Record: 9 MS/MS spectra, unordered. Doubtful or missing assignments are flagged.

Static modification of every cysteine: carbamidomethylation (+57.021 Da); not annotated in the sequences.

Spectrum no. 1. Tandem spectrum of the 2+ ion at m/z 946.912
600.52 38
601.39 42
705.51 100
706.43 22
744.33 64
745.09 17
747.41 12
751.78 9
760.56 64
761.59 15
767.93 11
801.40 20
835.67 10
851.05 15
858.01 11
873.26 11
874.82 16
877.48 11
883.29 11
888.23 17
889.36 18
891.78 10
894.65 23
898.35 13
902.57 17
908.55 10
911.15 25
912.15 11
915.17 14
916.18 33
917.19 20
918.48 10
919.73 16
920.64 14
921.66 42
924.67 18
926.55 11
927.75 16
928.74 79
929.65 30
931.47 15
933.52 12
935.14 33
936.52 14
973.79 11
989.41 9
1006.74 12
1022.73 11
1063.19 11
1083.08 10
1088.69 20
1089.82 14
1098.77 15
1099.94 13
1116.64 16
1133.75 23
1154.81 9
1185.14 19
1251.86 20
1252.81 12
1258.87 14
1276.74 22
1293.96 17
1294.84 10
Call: LSYDYYDNVCPQAER (toss-up, 40%)
Annotated peaks: 600.52 [y5] | 760.56 [y6] | 761.59 [y6 M+1] | 902.57 [b7-H2O] | 973.79 [y8] | 1088.69 [y9] | 1089.82 [y9 M+1] | 1116.64 [b9-NH3] | 1133.75 [b9] | 1251.86 [y10] | 1252.81 [y10 M+1] | 1276.74 [b10-NH3]

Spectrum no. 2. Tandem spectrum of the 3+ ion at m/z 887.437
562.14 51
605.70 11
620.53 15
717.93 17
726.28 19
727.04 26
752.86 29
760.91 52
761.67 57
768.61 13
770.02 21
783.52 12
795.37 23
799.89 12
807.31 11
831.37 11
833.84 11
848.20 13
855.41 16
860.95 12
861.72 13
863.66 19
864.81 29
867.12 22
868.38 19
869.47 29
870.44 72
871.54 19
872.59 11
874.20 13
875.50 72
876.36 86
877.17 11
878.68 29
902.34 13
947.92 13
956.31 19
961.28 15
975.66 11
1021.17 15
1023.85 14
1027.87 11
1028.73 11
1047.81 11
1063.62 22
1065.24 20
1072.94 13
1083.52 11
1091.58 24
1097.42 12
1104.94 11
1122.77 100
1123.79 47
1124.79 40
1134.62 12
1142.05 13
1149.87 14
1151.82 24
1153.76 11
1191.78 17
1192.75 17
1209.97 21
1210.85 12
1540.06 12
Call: LFTIEQW[Dioxidation]LATDTSPYELSATVDK (long shot, 35%)
Annotated peaks: 562.14 [y10^2] | 605.70 [y11^2] | 620.53 [y6] | 760.91 [b13-H2O^2] | 770.02 [b13^2] | 1021.17 [b17^2] | 1063.62 [b8] | 1122.77 [y10] | 1123.79 [y10 M+1] | 1134.62 [b9]

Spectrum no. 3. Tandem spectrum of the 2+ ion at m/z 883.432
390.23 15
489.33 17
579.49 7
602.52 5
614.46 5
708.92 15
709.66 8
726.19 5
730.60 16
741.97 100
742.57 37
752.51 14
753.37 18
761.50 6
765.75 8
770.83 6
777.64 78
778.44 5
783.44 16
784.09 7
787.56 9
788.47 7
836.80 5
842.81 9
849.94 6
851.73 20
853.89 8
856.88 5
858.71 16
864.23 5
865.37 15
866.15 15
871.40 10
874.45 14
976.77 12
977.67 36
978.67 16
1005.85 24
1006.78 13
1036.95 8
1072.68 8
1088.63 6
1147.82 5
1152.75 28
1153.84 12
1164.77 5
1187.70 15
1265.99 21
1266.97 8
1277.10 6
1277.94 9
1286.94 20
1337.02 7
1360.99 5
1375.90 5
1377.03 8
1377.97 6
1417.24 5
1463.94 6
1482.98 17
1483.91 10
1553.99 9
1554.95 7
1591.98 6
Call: AENN[Deamidated]ALM[Oxidation]FQQIVSGAR (toss-up, 60%); or AEN[Deamidated]NALM[Oxidation]FQQIVSGAR (toss-up, 40%)
The peaks do not settle the modification site.
From protein: Tyrosinase copper-binding domain-containing protein (SELMODRAFT_185154, D8T3T5)
Annotated peaks, assuming the first: 390.23 [y4] | 489.33 [y5] | 602.52 [y6] | 614.46 [b6] | 730.60 [y7] | 761.50 [b7] | 783.44 [y14^2] | 858.71 [y8] | 874.45 [prec-H2O^2] | 1005.85 [y9] | 1006.78 [y9 M+1] | 1147.82 [b10-NH3] | 1152.75 [y10] | 1153.84 [y10 M+1] | 1164.77 [b10] | 1265.99 [y11] | 1266.97 [y11 M+1] | 1277.94 [b11] | 1337.02 [y12] | 1377.03 [b12] | 1377.97 [b12 M+1] | 1463.94 [b13] | 1591.98 [b15]

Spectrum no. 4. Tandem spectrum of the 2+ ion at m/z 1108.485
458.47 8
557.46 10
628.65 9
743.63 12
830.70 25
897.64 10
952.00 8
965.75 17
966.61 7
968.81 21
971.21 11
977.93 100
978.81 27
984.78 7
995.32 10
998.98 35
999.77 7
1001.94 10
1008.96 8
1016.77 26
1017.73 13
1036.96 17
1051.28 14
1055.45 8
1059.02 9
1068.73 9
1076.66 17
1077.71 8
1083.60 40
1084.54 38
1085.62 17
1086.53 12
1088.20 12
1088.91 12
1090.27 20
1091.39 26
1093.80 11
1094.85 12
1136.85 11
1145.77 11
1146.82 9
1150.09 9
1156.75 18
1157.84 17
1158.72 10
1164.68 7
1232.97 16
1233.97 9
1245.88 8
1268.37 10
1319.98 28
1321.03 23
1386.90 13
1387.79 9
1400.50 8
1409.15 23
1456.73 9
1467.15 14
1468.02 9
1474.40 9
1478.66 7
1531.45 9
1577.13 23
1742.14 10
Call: M[Oxidation]DPDGW[Dioxidation]FSSEWSDAVLGIR (very likely, 85%)
Explained intensity: 37% | Backbone bonds with an ion: 12 of 18 | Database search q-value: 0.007 | From protein: L-gulonolactone oxidase (SELMODRAFT_97935, D8RNQ7) | Stretches of unproven order: M1-D2, P3-D4, G5-W6, L16-R19
Annotated peaks: 458.47 [y4] | 557.46 [y5] | 628.65 [y6] | 743.63 [y7] | 830.70 [y8] | 897.64 [b7] | 977.93 [y17^2] | 984.78 [b8] | 1016.77 [y9] | 1017.73 [y9 M+1] | 1145.77 [y10] | 1146.82 [y10 M+1] | 1232.97 [y11] | 1233.97 [y11 M+1] | 1319.98 [y12] | 1321.03 [y12 M+1] | 1386.90 [b11] | 1387.79 [b11 M+1] | 1467.15 [y13] | 1468.02 [y13 M+1] | 1742.14 [y15]

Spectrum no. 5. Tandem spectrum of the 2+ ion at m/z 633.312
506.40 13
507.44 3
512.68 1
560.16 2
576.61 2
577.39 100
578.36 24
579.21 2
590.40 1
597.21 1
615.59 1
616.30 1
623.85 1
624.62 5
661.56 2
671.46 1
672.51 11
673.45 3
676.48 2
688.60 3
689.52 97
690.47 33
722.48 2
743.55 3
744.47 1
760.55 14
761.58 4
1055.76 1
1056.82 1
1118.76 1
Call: IYNQAVAPNFE (very likely, 85%)
Explained intensity: 92% | Backbone bonds with an ion: 3 of 10 | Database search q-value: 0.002 | Stretches of unproven order: I1-A5, P8-E11
Annotated peaks: 506.40 [y4] | 507.44 [y4 M+1] | 577.39 [y5] | 578.36 [y5 M+1] | 590.40 [b5] | 624.62 [prec-H2O^2] | 672.51 [b6-NH3] | 673.45 [b6-NH3 M+1] | 689.52 [b6] | 690.47 [b6 M+1] | 743.55 [b7-NH3] | 744.47 [b7-NH3 M+1] | 760.55 [b7] | 761.58 [b7 M+1]

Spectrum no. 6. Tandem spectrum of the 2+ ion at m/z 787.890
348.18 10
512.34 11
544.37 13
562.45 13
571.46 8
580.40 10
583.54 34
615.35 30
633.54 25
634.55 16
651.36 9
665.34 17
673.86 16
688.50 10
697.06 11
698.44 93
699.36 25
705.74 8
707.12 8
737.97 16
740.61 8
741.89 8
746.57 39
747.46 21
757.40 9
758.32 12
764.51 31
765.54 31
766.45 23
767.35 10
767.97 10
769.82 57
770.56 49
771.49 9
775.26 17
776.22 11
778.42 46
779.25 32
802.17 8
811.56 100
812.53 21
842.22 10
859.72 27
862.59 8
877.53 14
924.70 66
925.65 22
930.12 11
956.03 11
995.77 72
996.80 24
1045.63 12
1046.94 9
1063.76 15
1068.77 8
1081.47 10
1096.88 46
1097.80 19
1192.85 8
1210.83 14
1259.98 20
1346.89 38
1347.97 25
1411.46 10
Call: EVSYTALLDAFW[Dioxidation]K (very likely, 90%)
Explained intensity: 63% | Backbone bonds with an ion: 10 of 12 | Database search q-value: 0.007 | Stretches of unproven order: E1-V2, W12-K13
Annotated peaks: 512.34 [y3] | 562.45 [b5-H2O] | 580.40 [b5] | 583.54 [y4] | 633.54 [b6-H2O] | 651.36 [b6] | 698.44 [y5] | 699.36 [y5 M+1] | 746.57 [b7-H2O] | 747.46 [b7-H2O M+1] | 764.51 [b7] | 778.42 [prec-H2O^2] | 811.56 [y6] | 812.53 [y6 M+1] | 859.72 [b8-H2O] | 877.53 [b8] | 924.70 [y7] | 925.65 [y7 M+1] | 995.77 [y8] | 996.80 [y8 M+1] | 1045.63 [b10-H2O] | 1063.76 [b10] | 1096.88 [y9] | 1097.80 [y9 M+1] | 1192.85 [b11-H2O] | 1210.83 [b11] | 1259.98 [y10] | 1346.89 [y11] | 1347.97 [y11 M+1]

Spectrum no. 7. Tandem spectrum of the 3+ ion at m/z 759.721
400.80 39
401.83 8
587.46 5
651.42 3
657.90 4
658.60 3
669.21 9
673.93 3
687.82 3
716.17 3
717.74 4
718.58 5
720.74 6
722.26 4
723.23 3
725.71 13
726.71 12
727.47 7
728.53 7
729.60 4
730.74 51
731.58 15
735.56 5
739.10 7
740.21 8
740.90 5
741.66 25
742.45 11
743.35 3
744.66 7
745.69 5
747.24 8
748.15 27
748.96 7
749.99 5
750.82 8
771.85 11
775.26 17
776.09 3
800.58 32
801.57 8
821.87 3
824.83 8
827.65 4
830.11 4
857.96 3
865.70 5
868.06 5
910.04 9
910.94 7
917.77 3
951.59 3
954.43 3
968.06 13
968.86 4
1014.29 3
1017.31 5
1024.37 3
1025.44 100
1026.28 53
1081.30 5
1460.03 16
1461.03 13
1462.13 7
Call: VQDDGNVVLYRPVWSTNTGR isolated at M+1 (toss-up, 60%)
Annotated peaks: 587.46 [y10^2] | 669.21 [y11^2] | 725.71 [y12^2] | 775.26 [y13^2] | 910.04 [y16^2] | 1025.44 [y18^2]

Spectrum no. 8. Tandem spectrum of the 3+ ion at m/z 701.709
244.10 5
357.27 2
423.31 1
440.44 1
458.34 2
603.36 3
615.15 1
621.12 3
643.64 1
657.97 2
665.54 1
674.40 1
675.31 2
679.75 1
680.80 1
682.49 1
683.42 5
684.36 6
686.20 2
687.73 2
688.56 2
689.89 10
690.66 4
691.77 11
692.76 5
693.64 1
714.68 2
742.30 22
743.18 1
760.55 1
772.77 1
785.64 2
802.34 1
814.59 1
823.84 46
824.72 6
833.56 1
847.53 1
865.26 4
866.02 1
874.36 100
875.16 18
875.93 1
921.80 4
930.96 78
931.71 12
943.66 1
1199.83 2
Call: N[Deamidated]QITYTPSLAAGLFLDHLK (toss-up, 60%); or NQ[Deamidated]ITYTPSLAAGLFLDHLK (long shot, 15%)
The peaks do not settle the modification site.
Annotated peaks, assuming the first: 244.10 [b2] | 603.36 [b5-H2O] | 691.77 [y13^2] | 742.30 [y14^2] | 823.84 [y15^2] | 874.36 [y16^2] | 921.80 [y17-H2O^2] | 930.96 [y17^2]

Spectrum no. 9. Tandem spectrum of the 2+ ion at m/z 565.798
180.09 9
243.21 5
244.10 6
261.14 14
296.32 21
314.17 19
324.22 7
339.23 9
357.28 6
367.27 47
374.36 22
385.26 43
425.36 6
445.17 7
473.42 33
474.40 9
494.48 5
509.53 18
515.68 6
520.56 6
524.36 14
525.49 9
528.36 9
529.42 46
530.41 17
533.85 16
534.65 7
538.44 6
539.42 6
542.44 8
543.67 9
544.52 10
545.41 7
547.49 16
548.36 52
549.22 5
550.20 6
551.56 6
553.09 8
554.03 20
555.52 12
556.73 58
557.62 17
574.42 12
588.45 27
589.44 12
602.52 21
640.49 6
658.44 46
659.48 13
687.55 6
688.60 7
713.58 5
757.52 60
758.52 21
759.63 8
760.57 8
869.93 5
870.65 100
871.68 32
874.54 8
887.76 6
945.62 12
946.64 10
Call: LM[Oxidation]IVEPEQR (near certain, 99%)
Explained intensity: 50% | Backbone bonds with an ion: 5 of 8 | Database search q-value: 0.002 | From protein: ribulose-phosphate 3-epimerase (SELMODRAFT_154018, D8S0X1) | Stretches of unproven order: P6-R9
Annotated peaks: 243.21 [b2-H2O] | 261.14 [b2] | 357.28 [b3-NH3] | 374.36 [b3] | 473.42 [b4] | 474.40 [b4 M+1] | 509.53 [y8^2] | 529.42 [y4] | 530.41 [y4 M+1] | 556.73 [prec-H2O^2] | 574.42 [a5] | 602.52 [b5] | 640.49 [y5-H2O] | 658.44 [y5] | 659.48 [y5 M+1] | 757.52 [y6] | 758.52 [y6 M+1] | 870.65 [y7] | 871.68 [y7 M+1]

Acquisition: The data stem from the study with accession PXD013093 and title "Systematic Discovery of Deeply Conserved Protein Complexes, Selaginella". The specimen is from Selaginella moellendorffii. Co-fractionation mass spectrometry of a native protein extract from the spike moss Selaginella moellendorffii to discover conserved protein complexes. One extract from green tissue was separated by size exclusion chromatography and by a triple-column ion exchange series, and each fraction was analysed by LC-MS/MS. Proteins were cut into peptides with trypsin. The mass spectrometer was Orbitrap Fusion Lumos. Expect fragment mass errors of up to 0.5 m/z.